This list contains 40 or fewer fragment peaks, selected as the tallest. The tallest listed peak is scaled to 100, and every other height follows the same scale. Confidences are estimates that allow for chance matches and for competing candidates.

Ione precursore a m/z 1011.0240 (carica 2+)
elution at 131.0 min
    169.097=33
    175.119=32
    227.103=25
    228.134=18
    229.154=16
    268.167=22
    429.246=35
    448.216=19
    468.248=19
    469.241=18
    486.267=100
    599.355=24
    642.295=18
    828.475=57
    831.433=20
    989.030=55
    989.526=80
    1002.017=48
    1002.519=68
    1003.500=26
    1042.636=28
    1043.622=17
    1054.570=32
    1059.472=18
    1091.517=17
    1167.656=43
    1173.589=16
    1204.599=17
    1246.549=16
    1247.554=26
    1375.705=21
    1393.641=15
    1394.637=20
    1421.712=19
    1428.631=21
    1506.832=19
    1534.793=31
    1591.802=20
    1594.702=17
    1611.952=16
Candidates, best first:
1. LAQVYEILMEGTAEIGQR	tentative, 60%
Observed mass: 2020.033 Da
Peaks accounted for:
175.119 → y1
831.433 → y8
1091.517 → y10
1204.599 → y11
1591.802 → y14-H2O
1173.589 → b10-NH3
1002.017 → precursor-H2O 2+
1002.519 → precursor-NH3 2+

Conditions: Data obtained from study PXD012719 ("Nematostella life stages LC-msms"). Source species: Nematostella vectensis. Peptides were generated by digestion with trypsin. Fragmentation: HCD; instrument: Q Exactive.